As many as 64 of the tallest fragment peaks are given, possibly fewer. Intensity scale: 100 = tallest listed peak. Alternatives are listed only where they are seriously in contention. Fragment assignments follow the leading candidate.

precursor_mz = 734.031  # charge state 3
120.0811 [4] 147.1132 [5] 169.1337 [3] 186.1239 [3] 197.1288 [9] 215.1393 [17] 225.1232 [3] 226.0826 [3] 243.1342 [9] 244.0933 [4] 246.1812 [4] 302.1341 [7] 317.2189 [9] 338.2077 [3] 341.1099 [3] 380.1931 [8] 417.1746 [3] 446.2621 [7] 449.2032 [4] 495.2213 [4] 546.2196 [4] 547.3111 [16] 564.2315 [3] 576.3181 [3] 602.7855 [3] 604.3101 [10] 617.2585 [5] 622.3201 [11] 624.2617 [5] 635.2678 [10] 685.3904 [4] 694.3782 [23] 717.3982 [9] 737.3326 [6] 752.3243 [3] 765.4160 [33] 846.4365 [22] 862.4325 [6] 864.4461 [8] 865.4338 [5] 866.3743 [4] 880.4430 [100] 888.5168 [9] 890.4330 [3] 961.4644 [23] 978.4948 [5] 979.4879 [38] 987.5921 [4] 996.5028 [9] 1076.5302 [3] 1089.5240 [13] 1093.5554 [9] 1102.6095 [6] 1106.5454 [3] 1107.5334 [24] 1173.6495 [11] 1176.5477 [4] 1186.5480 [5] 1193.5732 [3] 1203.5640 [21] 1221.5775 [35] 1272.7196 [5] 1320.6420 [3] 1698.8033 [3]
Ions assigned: 147.11 y1 +K, 246.18 y2 +V, 317.22 y3 +A, 446.26 y4 +E, 547.31 y5 +T, 694.38 y6 +F, 765.42 y7 +A, 880.44 y8 +D, 1093.56 y10 +NV, 243.13 b2 +EL, 622.32 b5 +IEH, 864.45 b7 +LE, 1107.53 b9 +DQ, 1221.58 b10 +N, 1320.64 b11 +V, 862.43 y8-H2O, 1076.53 y10-NH3, 1698.80 y15-NH3, 225.12 b2-H2O, 338.21 b3-H2O, 604.31 b5-H2O, 717.40 b6-H2O, 846.44 b7-H2O, 961.46 b8-H2O, 1089.52 b9-H2O, 1203.56 b10-H2O, 215.14 a2, 244.09 int DQ, 302.13 int TEA, 380.19 int IEH, 449.20 int AFTE, 495.22 int HLED, 120.08 imm. F
Proposed peptide: ELIEHLEDQNVDAFTEAVK
ID confidence: 99%
Calculated monoisotopic mass: 2199.0695 Da
Share of listed intensity explained: 71%
Bond coverage: 13 of 18
Protein match: Alpha-soluble NSF attachment protein isoform X2 (LOC113499619, A0A7E5W5J8)
Position in protein: 244-262
Organism: Trichoplusia ni
Residues whose order the peaks leave open: E1-L2, I3-H5, L6-E7, D8-Q9

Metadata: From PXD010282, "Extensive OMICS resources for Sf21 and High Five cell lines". Species in the dataset: Spodoptera frugiperda and Trichoplusia ni. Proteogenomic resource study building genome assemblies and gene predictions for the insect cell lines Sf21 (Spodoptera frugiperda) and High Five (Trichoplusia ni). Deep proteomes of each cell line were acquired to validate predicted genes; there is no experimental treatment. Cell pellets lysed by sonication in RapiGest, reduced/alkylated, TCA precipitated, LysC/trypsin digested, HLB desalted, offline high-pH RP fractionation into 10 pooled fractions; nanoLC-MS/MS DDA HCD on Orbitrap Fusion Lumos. The sample: strain: High Five; material: cells; extract: tryptic peptides, high pH reversed-phase prefractionated; method: MaxQuant Andromeda peak list, HCD FTMS. Proteins were digested with trypsin. Fragment peaks have been charge-reduced to 1+ wherever their charge could be determined.